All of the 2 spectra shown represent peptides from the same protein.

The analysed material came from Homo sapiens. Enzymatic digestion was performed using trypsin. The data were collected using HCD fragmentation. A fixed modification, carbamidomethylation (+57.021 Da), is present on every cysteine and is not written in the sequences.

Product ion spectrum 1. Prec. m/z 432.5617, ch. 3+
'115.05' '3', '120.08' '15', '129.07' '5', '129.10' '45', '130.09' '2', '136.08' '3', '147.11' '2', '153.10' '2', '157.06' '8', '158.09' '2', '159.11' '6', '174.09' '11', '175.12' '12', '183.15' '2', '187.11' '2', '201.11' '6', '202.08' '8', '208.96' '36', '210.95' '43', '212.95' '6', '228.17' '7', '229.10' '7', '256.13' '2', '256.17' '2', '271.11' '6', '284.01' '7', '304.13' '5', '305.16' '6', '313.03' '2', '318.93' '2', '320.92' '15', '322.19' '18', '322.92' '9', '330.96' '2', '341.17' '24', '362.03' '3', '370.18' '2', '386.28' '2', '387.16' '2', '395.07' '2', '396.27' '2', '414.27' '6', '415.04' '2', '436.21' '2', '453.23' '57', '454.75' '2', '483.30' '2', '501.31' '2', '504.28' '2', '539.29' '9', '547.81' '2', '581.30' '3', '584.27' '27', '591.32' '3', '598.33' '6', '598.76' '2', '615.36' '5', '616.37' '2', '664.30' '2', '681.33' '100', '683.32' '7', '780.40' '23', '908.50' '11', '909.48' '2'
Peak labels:
175.12: y1 +R
322.19: y2 +F
453.23: y3 +M
584.27: y4 +M
681.33: y5 +P
341.17: y5²⁺
780.40: y6 +V
908.50: y7 +K
454.75: y7²⁺
504.28: y8²⁺ +V
202.08: b2 +NS
615.36: b6
158.09: y1-NH3
305.16: y2-NH3
436.21: y3-NH3
664.30: y5-NH3
539.29: y9-NH3²⁺
271.11: b3-H2O
370.18: b4-H2O
598.33: b6-NH3
174.09: a2
159.11: SV-CO internal
187.11: SV internal
201.11: PM-CO internal
228.17: VK internal
229.10: PM internal
414.27: SVKV internal
120.08: imm(F)
Candidate peptides: {"NSSVKVPMMFR": "99%"}

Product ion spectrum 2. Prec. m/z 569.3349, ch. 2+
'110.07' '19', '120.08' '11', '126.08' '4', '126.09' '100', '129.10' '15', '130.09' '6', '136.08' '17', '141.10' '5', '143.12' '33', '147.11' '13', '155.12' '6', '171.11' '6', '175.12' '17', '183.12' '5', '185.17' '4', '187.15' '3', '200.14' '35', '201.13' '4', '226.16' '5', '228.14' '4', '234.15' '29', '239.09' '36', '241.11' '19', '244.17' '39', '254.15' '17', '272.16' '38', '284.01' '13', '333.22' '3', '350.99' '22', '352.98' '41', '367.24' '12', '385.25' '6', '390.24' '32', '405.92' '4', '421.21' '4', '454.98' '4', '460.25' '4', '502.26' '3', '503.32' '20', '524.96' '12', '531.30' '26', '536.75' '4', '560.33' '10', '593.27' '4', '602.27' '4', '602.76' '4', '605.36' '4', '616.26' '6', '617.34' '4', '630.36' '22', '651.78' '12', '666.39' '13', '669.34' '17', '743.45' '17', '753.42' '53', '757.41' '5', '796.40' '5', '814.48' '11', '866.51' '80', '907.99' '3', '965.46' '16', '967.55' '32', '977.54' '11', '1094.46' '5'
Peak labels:
147.11: y1 +K
234.15: y2 +S
333.22: y3 +V
390.24: y4 +G
503.32: y5 +I
666.39: y6 +Y
753.42: y7 +S
866.51: y8 +L
967.55: y9 +T
171.11: b1 +[Acetyl]-K
272.16: b2 +T
385.25: b3 +L
129.10: y1-H2O
130.09: y1-NH3
254.15: b2-H2O
367.24: b3-H2O
143.12: a1
244.17: a2
560.33: parent-H2O²⁺
183.12: LS-H2O internal
201.13: LS internal
421.21: SYIG internal
136.08: imm(Y)
Candidate peptides: {"[Acetyl]-KTLSYIGVSK": "90%", "K[Acetyl]TLSYIGVSK": "10%"}
The peaks do not settle the modification site.

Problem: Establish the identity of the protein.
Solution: Serpin A12 (SERPINA12, Q8IW75).

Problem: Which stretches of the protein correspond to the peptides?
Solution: NSSVKVPMMFR (233-243), KTLSYIGVSK (321-330).

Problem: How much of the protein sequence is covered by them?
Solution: Of 414 residues, they cover 21 (5%).